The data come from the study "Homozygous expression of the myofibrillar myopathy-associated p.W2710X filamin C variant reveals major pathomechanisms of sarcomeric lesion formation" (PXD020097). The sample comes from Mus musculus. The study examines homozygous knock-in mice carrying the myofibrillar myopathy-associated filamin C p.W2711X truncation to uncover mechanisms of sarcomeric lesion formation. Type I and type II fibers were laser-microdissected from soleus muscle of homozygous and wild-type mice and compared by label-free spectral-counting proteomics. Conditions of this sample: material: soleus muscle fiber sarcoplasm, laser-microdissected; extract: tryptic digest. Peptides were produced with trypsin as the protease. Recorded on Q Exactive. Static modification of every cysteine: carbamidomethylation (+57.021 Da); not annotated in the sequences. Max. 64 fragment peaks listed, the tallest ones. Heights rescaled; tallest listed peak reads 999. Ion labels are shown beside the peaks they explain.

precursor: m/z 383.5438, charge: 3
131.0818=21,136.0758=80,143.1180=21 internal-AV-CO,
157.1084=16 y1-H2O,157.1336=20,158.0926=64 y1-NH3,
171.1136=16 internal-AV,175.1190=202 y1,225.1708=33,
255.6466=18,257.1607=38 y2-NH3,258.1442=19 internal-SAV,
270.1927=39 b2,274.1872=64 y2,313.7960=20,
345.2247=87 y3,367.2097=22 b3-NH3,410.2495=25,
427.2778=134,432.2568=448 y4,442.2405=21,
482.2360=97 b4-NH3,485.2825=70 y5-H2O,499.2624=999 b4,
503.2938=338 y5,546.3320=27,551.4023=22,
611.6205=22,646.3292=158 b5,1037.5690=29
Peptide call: RLNDFASAVR
Est. probability: 99%
Could also be: none close
Modifications: none
Chemical formula: C49H81N17O15
Matched intensity: 85%
Backbone bonds with an ion: 7 of 9
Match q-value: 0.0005
Source protein: Cytochrome c oxidase subunit 5A, mitochondrial (Cox5a, P12787)
Protein positions: 94-103
Taxon: Mus musculus
Observed mass: 1147.610 Da